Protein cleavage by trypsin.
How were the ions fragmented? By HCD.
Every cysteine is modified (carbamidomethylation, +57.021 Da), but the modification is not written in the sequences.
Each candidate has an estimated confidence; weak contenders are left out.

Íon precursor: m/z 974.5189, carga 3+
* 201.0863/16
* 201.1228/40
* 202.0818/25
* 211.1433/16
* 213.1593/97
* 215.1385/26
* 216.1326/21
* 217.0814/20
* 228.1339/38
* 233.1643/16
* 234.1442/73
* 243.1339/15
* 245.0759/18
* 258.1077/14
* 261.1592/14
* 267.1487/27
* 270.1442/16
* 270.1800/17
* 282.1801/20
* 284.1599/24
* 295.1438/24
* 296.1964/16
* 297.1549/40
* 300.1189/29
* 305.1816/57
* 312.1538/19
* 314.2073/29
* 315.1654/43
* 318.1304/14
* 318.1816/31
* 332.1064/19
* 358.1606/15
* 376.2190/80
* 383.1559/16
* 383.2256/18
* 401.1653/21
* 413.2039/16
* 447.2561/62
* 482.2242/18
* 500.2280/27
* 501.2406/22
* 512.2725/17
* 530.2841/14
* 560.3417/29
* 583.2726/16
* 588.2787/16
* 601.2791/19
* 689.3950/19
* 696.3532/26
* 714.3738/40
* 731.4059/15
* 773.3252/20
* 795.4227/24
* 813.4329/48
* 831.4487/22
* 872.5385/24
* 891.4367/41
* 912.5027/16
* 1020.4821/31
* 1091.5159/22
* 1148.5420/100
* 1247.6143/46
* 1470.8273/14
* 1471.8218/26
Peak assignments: y2 +SK at 234.1442 | y3 +A at 305.1816 | y4 +A at 376.2190 | y5 +A at 447.2561 | y6 +L at 560.3417 | y9 +SDE at 891.4367 | y10 +E at 1020.4821 | y11 +A at 1091.5159 | y12 +G at 1148.5420 | y13 +V at 1247.6143 | b2 +VL at 213.1593 | b3 +T at 314.2073 | b5 +SE at 530.2841 | b8 +TTV at 831.4487 | y2-H2O at 216.1326 | b3-H2O at 296.1964 | b4-H2O at 383.2256 | b5-H2O at 512.2725 | b7-H2O at 714.3738 | b8-H2O at 813.4329 | b9-H2O at 912.5027 | AE internal at 201.0863 | TV internal at 201.1228 | NS internal at 202.0818 | LT internal at 215.1385 | SE internal at 217.0814 | LN internal at 228.1339 | FL-CO internal at 233.1643 | EL internal at 243.1339 | DE internal at 245.0759 | GAE internal at 258.1077 | FL internal at 261.1592 | VLG internal at 270.1800 | LNS-H2O internal at 297.1549 | TSE-H2O internal at 300.1189 | LNS internal at 315.1654 | TSE internal at 318.1304 | LGF internal at 318.1816 | ESD internal at 332.1064 | DEL internal at 358.1606
Candidate: VLTSETTVVLGFLNSLVGAESDELAAASK
Estimated confidence: confident
Chemical formula: C128H213N31O46
Share of listed intensity explained: 73%
Bonds covered: 14 of 28
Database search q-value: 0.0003
Observed mass: 2920.535 Da